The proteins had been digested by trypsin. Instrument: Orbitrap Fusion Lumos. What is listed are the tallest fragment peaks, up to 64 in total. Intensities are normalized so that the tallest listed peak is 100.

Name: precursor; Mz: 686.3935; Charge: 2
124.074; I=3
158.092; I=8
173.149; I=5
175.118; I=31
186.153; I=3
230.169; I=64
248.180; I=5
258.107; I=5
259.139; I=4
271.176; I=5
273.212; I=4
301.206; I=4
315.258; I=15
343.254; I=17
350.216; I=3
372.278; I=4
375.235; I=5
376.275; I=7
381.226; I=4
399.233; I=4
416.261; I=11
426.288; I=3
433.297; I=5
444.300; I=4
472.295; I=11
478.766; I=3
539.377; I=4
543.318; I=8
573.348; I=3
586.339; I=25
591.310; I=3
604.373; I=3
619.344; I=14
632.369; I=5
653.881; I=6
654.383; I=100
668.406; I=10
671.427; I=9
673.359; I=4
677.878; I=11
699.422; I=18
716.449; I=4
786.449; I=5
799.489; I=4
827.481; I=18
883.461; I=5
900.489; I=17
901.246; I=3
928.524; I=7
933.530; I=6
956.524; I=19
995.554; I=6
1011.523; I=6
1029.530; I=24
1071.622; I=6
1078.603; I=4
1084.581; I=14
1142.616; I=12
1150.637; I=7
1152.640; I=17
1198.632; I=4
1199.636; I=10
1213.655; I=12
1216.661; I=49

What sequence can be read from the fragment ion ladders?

In neutral form, the 2+ precursor at m/z 686.3935 has a mass of 1370.772 Da.

For the y series, read from the C-terminus and start from water plus a proton (19.018):
y1 175.118: +156.100 = R
y3 416.261: +241.143 = a gap, perhaps L/I + Q
y5 673.359: +257.098 = a gap, perhaps A + W, or E + Q
y6 786.449: +113.090 = L/I
y7 900.489: +114.040 = N
y8 1029.530: +129.041 = E
Gap between the last y ion and the whole peptide (MH+): 342.25 = L/I with the terminal +229.16

The b series goes from the N-terminus, and its starting value is a proton (1.007):
b1 343.254: +342.247 = L/I with the terminal +229.16
b2 472.295: +129.041 = E
b3 586.339: +114.044 = N
b4 699.422: +113.083 = L/I
b5 827.481: +128.059 = Q
b6 956.524: +129.043 = E
b7 1084.581: +128.057 = Q
Last b -> MH+ - H2O (whole peptide): 269.19 = a gap, perhaps L/I + R

The complement of y 175.118 lies 113.09 from b 1084.581: L/I

The peptide (tmt)-IENLQEQLR is the match, with a theoretical mass of 1370.772 Da. The steps do not tell L from I, so the letters chosen there are not shown by the ladders.

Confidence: very strong
Fragment assignments: 230.17 -> cleaved tag; 175.12 -> y1; 586.34 -> b3; 1029.53 -> y8; 956.52 -> b6; 699.42 -> b4; 827.48 -> b5; 343.25 -> b1; 900.49 -> y7; 315.26 -> a1; 1084.58 -> b7; 416.26 -> y3; 472.30 -> b2; 677.88 -> prec-NH3++; 671.43 -> a4; 158.09 -> y1-NH3; 928.52 -> a6; 1011.52 -> y8-H2O; 786.45 -> y6; 271.18 -> y2-NH3; 883.46 -> y7-NH3; 673.36 -> y5; 444.30 -> a2; 399.23 -> y3-NH3; 799.49 -> a5